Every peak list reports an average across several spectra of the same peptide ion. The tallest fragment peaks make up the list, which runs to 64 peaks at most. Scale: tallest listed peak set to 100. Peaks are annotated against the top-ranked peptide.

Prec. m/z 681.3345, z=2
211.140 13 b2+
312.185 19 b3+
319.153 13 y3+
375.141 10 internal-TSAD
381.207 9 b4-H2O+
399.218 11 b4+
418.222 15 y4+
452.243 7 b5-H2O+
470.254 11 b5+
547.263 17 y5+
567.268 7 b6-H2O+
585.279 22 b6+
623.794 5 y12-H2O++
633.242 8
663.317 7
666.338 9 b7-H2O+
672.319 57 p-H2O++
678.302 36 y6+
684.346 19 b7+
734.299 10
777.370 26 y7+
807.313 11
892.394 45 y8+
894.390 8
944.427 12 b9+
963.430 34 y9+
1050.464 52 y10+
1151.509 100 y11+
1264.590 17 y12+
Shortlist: {"PLTSADVMEVDGK": "near certain"}
Theoretical neutral mass: 1360.6544 Da; Matched intensity: 93%; Order not fixed by the main ion series: D11-K13

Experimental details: Sample species: Zea mays. Tandem mass spectra were obtained by CID.